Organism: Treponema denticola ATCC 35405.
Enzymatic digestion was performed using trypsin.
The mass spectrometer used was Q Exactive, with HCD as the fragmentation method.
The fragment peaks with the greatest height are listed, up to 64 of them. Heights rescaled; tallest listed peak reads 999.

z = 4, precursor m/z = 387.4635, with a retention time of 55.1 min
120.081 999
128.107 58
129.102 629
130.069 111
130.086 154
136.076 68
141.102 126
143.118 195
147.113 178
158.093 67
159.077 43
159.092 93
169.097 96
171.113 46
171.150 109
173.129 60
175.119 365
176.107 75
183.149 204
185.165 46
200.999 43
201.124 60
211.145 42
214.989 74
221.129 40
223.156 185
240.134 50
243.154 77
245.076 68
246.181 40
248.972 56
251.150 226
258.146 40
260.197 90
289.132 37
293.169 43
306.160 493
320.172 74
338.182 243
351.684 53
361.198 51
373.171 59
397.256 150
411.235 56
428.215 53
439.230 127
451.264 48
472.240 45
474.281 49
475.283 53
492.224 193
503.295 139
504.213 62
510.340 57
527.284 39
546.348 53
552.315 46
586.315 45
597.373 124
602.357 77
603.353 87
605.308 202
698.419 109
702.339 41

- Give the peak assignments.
  m/z 147.113: y1 +K
m/z 260.197: y2 +I
m/z 397.256: y3 +H
m/z 510.340: y4 +I
m/z 597.373: y5 +S
m/z 698.419: y6 +T
m/z 129.102: y1-H2O
m/z 130.086: y1-NH3
m/z 171.150: a2
m/z 320.172: int(SIH-H2O)
m/z 338.182: int(SIH)
m/z 373.171: int(KED)
m/z 439.230: int(TSIH)
m/z 451.264: int(SIHI)
m/z 472.240: int(VKED)
m/z 504.213: int(KEDM)
m/z 120.081: immonium F

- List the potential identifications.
  VVKEDMFTSIHIK, confident, 99%

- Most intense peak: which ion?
  The m/z 120.081 peak is immonium F, meaning the immonium ion of phenylalanine.

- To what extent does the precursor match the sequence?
  The computed m/z is 387.4629; the error is therefore +1.5 ppm.

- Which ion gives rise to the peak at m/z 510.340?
  The ion y4 gives the peak at m/z 510.340; it corresponds to the last 4 residues (IHIK), charge 1+.

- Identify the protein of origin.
  DNA-directed RNA polymerase subunit beta (rpoB, Q73JJ7), residues 777 to 789.